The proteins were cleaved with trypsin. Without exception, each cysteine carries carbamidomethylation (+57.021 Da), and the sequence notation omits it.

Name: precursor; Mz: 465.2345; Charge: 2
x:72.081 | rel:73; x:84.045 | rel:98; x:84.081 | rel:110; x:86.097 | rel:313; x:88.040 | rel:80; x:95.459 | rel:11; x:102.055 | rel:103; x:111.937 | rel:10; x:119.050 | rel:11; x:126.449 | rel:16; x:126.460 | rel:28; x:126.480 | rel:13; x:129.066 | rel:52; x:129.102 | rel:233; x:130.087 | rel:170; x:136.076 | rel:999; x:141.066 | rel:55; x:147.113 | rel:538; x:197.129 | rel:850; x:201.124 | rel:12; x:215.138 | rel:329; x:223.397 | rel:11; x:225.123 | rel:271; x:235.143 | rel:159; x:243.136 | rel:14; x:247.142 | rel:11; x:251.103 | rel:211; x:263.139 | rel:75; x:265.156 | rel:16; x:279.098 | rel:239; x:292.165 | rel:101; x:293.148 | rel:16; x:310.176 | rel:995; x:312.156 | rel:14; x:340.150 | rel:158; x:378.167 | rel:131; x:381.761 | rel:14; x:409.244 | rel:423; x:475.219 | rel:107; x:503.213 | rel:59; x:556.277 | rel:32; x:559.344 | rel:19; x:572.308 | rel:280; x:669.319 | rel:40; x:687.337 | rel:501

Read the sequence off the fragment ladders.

The precursor, m/z 465.2345 with charge state 2+, has neutral mass 928.454 Da.

For the y series, read from the C-terminus and start from water plus a proton (19.018):
y1 147.113: +128.095 = K
y2 310.176: +163.063 = Y
y3 409.244: +99.068 = V
y4 572.308: +163.064 = Y
y5 687.337: +115.029 = D
The whole peptide (MH+) lies 242.12 above the last y ion, matching a gap that fits E + L/I, or K + N (order open)

The steps fix <gap 242.12>DYVYK, where a mass stands for residues that they leave open.

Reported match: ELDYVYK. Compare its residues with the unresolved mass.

- EL: calculated 242.127, observed 242.12
Calculated mass 928.454 Da; observed 928.454 Da.

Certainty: near certain, 99%
Annotated peaks: 72.081 = immonium V, 84.045 = immonium E-H2O, 84.081 = immonium K-NH3, 86.097 = immonium L/I, 88.040 = immonium D, 102.055 = a1, 129.102 = y1-H2O, 130.087 = y1-NH3, 136.076 = immonium Y, 147.113 = y1, 215.138 = a2, 225.123 = b2-H2O, 235.143 = int YV-CO, 243.136 = b2, 251.103 = int DY-CO, 263.139 = int YV, 279.098 = int DY, 292.165 = y2-H2O, 293.148 = y2-NH3, 310.176 = y2, 340.150 = b3-H2O, 378.167 = int DYV, 409.244 = y3, 503.213 = b4-H2O, 572.308 = y4, 669.319 = y5-H2O, 687.337 = y5